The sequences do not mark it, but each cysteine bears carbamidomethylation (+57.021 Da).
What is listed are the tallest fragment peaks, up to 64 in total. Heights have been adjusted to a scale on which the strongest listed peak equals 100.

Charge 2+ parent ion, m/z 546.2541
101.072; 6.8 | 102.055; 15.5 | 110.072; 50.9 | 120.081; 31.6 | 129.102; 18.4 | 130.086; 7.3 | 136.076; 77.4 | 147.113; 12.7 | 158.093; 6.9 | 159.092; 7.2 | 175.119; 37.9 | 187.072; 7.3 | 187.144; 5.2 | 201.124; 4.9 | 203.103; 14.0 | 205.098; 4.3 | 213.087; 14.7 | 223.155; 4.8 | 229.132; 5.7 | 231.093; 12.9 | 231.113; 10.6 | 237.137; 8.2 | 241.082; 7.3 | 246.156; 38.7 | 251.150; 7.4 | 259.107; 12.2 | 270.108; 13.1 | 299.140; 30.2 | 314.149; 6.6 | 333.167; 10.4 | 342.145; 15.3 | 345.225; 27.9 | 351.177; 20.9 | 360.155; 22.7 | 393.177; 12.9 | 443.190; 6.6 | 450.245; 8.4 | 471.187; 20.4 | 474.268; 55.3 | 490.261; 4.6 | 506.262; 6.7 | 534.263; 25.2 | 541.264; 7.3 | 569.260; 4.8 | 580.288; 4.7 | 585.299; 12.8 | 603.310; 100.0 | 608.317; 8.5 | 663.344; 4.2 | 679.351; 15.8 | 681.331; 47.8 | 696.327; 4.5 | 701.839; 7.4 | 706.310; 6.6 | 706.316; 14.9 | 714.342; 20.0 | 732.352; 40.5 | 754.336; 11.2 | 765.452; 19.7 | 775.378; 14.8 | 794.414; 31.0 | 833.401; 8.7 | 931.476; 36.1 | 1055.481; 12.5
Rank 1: [Gln->pyro-Glu]-QFTEEEVAR
ID confidence: confident
Other contenders: nothing close
Modified residues: cyclisation to pyroglutamate on the N-terminus
Molecular formula: C47H70N12O18
Precursor error: +0.5 ppm
Share of listed intensity explained: 43%
Bond coverage: 7 of 8
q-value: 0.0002
Organism: Trypanosoma brucei
Precursor neutral mass: 1090.494 Da
Order not shown by the fragments: Q1-F2
Labelled peaks:
101.072 → Imm-Q
102.055 → Imm-E
120.081 → Imm-F
158.093 → y1-NH3
175.119 → y1
229.132 → y2-NH3
231.113 → a2
246.156 → y2
259.107 → b2
342.145 → b3-H2O
345.225 → y3
360.155 → b3
471.187 → b4-H2O
474.268 → y4
585.299 → y5-H2O
603.310 → y5
714.342 → y6-H2O
732.352 → y6
833.401 → y7

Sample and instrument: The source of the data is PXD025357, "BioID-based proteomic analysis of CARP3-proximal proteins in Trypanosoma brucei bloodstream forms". Species: Trypanosoma brucei. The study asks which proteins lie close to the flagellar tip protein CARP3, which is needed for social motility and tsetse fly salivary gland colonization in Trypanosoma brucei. Peptides were produced with trypsin as the protease. Data were collected on Q Exactive. These are deconvoluted peaks, so an ion of higher charge, the precursor included, can appear at its 1+ m/z.